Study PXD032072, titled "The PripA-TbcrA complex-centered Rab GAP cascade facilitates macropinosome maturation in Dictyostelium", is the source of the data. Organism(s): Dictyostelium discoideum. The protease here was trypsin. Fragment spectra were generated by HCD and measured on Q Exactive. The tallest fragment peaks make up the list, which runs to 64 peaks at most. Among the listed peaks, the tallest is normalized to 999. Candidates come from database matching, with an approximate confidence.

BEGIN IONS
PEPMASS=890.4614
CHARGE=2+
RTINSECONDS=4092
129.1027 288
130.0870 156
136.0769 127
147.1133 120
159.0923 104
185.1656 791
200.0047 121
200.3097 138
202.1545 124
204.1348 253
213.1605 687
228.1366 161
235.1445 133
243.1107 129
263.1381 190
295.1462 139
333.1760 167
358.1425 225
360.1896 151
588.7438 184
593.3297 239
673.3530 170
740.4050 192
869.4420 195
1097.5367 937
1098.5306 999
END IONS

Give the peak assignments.
147.1133 y1+ | 204.1348 y2+ | 333.1760 y3+ | 593.3297 y5+ | 740.4050 y6+ | 869.4420 y7+ | 1097.5367 y9+ | 213.1605 b2+ | 129.1027 y1-H2O+ | 130.0870 y1-NH3+ | 185.1656 a2+ | 243.1107 int. NQ | 295.1462 int. FF | 358.1425 int. PME | 1098.5306 y9+ 13C

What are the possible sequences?
LVIDNQPMEFFIEGK, probability 99%

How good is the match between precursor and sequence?
That is an error of +9.5 ppm, since the calculated m/z is 890.4529.

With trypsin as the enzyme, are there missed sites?
There are none.